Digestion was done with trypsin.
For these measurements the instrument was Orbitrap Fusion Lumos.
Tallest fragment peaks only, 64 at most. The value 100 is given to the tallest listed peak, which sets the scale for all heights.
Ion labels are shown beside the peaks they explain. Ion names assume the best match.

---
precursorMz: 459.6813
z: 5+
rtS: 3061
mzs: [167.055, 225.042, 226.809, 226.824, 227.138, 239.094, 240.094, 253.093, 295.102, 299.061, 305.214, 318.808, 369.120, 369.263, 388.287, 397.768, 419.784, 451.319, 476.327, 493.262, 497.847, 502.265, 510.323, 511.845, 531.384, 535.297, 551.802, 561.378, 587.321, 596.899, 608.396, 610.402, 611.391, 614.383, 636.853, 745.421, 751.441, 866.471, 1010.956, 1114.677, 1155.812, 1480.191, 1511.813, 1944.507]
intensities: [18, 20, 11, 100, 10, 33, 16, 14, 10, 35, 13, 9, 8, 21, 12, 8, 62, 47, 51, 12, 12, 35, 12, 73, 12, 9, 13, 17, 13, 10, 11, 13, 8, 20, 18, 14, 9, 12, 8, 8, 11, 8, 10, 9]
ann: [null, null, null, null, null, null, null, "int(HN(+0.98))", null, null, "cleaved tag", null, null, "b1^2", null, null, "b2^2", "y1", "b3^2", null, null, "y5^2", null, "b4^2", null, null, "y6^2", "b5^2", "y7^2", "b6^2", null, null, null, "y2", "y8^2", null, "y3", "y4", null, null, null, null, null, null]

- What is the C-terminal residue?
  K = lysine.

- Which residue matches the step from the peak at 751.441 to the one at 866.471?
  The residue mass of asparagine (N) with deamidation is 115.027, which matches the gap of 115.030.

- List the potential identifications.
    (+304.21)-K(+304.21)TLAVAVHN(+0.98)HYK(+304.21) (very strong)